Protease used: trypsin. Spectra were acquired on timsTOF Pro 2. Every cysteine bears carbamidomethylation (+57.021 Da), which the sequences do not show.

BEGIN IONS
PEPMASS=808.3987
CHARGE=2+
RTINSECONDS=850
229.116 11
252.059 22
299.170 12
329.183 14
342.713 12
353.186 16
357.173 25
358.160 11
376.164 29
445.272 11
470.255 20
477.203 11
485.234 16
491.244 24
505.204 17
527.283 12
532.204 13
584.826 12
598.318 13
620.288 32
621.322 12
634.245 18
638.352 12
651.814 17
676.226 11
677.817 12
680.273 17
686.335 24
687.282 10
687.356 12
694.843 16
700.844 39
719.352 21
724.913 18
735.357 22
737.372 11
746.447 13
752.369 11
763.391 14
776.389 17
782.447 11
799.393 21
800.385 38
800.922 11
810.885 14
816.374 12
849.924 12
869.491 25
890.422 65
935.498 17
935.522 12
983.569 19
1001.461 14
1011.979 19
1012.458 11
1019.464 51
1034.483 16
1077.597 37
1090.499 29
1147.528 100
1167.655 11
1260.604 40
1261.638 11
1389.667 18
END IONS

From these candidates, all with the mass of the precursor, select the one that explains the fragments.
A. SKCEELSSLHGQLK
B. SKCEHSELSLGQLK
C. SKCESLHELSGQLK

Answer: A (SKCEELSSLHGQLK). b and y ions that find a matching peak: 9 for A, 5 for B and 5 for C.

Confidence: high
Peak identities: b3-H2O 358.160, b3 376.164, y4 445.272, b4 505.204, b5 634.245, y12^2 700.844, b13^2 735.357, y7 782.447, parent-H2O^2 799.393, y8 869.491, b9 1034.483
Probable co-eluting peptide: VEQLGAEGNVEESQK, 2+, precursor 808.89. Ions: b2 229.116, b3 357.173, y4 491.244, b5 527.283, b6 598.318, y5 620.288, y6 719.352, y8 890.422, y9 1019.464, y10 1090.499, y12 1260.604